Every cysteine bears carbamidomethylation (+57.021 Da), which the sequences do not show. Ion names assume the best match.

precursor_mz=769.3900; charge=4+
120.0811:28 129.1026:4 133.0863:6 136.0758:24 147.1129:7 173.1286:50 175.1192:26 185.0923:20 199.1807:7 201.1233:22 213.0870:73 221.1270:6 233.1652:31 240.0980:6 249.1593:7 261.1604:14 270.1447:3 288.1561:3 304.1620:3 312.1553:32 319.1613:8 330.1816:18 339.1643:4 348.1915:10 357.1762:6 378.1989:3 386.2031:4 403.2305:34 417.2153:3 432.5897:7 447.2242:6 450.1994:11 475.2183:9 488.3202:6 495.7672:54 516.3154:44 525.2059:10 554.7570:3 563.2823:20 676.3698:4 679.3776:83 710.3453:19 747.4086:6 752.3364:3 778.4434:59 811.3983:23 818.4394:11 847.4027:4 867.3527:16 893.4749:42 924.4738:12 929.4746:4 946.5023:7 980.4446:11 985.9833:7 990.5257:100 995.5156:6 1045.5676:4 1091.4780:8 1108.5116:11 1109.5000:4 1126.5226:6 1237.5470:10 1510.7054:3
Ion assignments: 175.1192 -> y1 +R | 304.1620 -> y2 +E | 403.2305 -> y3 +V | 516.3154 -> y4 +I | 679.3776 -> y5 +Y | 778.4434 -> y6 +V | 893.4749 -> y7 +D | 990.5257 -> y8 +P | 495.7672 -> y8++ | 985.9833 -> y17++ | 261.1604 -> b2 +LF | 348.1915 -> b3 +S | 386.2031 -> y3-NH3 | 330.1816 -> b3-H2O | 233.1652 -> a2 | 173.1286 -> internal SL-CO | 185.0923 -> internal PD-CO | 201.1233 -> internal SL | 213.0870 -> internal PD | 270.1447 -> internal SLS-H2O | 288.1561 -> internal SLS | 312.1553 -> internal PDV | 339.1643 -> internal VEQ-H2O | 357.1762 -> internal VEQ | 475.2183 -> internal PDVY | 120.0811 -> F immonium | 136.0758 -> Y immonium
Candidates, best first: {"LFSLSSVEQLDQVHGSN[+0.9840]EIPDVYIVER": "low, 55%", "LFSLSSVEQLDQ[+0.9840]VHGSNEIPDVYIVER": "very low, 30%"}
Too few site-determining ions to place the modification firmly.
Taxon: Homo sapiens

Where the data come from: Sample organism: Homo sapiens. Enzyme used for proteolysis: trypsin. The experiment used HCD for fragmentation.